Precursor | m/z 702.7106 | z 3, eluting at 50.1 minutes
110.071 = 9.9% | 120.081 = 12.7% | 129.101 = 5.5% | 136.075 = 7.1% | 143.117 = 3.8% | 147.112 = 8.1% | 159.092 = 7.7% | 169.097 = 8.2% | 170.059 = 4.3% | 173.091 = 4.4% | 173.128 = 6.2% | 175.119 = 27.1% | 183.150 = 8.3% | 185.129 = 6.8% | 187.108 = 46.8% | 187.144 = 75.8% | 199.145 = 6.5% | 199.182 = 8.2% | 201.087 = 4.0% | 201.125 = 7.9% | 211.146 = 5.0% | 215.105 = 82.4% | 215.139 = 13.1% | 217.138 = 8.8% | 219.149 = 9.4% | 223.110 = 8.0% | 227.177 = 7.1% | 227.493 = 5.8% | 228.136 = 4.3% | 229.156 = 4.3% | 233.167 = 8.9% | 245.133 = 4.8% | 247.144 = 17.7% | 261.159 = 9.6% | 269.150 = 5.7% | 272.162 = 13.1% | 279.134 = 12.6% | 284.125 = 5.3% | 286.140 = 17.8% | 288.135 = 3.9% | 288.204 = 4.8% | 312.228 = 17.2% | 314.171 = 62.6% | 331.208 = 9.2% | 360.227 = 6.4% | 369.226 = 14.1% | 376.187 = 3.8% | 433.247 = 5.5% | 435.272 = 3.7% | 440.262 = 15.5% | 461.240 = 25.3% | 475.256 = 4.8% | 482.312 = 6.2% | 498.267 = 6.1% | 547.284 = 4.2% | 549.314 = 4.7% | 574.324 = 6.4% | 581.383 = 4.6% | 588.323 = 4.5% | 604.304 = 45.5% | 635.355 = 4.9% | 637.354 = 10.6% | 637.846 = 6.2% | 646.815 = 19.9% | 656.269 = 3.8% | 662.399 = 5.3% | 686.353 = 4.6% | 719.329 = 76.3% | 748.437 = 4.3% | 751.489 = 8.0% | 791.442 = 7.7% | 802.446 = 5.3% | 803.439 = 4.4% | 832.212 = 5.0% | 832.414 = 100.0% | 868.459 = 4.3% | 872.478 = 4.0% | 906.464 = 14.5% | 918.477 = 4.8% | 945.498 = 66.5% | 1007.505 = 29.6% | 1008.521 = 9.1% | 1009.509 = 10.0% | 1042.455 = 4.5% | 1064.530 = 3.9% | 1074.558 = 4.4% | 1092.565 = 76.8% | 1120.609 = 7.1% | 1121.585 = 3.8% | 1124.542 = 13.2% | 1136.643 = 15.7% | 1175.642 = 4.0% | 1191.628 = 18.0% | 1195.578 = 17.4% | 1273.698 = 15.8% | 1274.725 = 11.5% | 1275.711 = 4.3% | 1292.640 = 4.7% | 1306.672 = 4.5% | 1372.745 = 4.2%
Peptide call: TIGVMTMVHGDNVGLVLPPR (99%)
Modifications: none; Calculated mass: 2105.1126 Da; Error: -1.2 ppm; Explained intensity: 18%; Bond coverage: 11 of 19; Source protein: Bifunctional glutamate/proline--tRNA ligase (EPRS1, A0AAA9TMZ2); Residues: 1285-1304; Order taken from the database: T1-I2, M5-M7, G10-V13, G14-L15
Peak identities: 110.07 Imm-H | 175.12 y1 | 187.14 a2 | 215.14 b2 | 272.16 b3 | 369.23 y3 | 482.31 y4 | 581.38 y5 | 637.35 y12++ | 751.49 y7 | 868.46 y16++ | 1009.51 b10-H2O | 1124.54 b11-H2O | 1136.64 y11 | 1273.70 y12 | 1372.75 y13
Likely co-fragmented peptide: DVVFLIDGSEGVR, 2+, precursor 703.37. Ions: 215.11 b2 | 314.17 b3 | 331.21 y3 | 461.24 b4 | 547.28 y5 | 574.32 b5 | 604.30 y6 | 719.33 y7 | 832.41 y8 | 945.50 y9 | 1092.57 y10

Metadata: The sample originates from Bos taurus. Recorded for this sample: strain: Holstein; material: rumen epithelium. The peptides result from digestion with trypsin. The instrument in this experiment was Q Exactive HF; ions were fragmented by HCD.